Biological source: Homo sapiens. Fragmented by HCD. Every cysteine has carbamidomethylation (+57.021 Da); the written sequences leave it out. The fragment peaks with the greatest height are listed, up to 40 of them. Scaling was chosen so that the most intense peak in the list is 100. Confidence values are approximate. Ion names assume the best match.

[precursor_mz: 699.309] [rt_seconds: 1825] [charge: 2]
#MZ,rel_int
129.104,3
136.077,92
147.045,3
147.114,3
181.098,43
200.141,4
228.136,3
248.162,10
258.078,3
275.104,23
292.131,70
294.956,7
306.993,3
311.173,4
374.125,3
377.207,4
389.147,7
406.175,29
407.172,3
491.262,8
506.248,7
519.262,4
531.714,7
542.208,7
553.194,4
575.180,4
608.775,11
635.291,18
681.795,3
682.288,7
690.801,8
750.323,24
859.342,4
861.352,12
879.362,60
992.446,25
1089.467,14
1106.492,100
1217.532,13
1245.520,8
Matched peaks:
* 147.114 = y1
* 248.162 = y2
* 377.207 = y3
* 506.248 = y4
* 635.291 = y5
* 750.323 = y6
* 879.362 = y7
* 992.446 = y8
* 1106.492 = y9
* 292.131 = b2
* 406.175 = b3
* 519.262 = b4
* 129.104 = y1-H2O
* 861.352 = y7-H2O
* 1089.467 = y9-NH3
* 1217.532 = y10-NH3
* 608.775 = y10-H2O 2+
* 275.104 = b2-NH3
* 389.147 = b3-NH3
* 491.262 = a4
* 690.801 = p-NH3 2+
* 200.141 = internal NI-CO
* 228.136 = internal NI
* 136.077 = imm. Y
Likeliest peptide: YQNIEDEEETK, probability 0.99
Modified residues: none | Theoretical neutral mass: 1396.5994 Da